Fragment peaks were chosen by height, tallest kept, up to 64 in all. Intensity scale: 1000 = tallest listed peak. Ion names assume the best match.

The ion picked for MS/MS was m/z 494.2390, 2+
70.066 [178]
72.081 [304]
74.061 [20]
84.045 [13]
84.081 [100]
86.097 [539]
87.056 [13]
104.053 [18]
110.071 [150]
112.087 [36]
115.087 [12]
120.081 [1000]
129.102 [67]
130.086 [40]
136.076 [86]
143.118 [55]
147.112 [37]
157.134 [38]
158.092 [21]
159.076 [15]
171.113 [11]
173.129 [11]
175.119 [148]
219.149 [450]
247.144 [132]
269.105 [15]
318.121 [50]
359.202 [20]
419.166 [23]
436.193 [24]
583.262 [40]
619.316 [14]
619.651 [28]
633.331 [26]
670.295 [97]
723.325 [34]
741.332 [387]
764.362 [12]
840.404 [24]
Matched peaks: imm. F at 120.081, a2 at 219.149, y6 at 741.332, imm. V at 72.081, y1 at 175.119, b2 at 247.144, y5 at 670.295, internal-VA-CO at 143.118, y2-NH3 at 318.121, y4 at 583.262, imm. R-NH3 at 112.087, y6-H2O at 723.325, y7 at 840.404, y3 at 436.193, y3-NH3 at 419.166, y1-NH3 at 158.092, imm. T at 74.061, internal-AS at 159.076, internal-VA at 171.113
Peptide call: FVASFTC[+57.0215]R
Confidence: near certain, 99%
Modifications: carbamidomethylation on C7 | Formula: C44H66N12O12S | Calculated mass: 986.4644 Da | Bonds covered: 6 of 7 | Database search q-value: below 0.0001 | Observed mass: 986.463 Da | Stretches of unproven order: T6-C7

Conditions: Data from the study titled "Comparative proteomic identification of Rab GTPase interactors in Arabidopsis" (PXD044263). Sample from Arabidopsis thaliana. The sample: strain: Col-0; material: roots; treatment: naphthyl acetic acid; dose: 5 µM; time: 3 days after treatment (17 days growth); medium: 0.3x Murashige and Skoog, 1% sucrose, liquid; extract: anti-GFP co-immunoprecipitation of crosslinked microsomes. Enzyme used for proteolysis: trypsin. What were the spectra measured on? Q Exactive.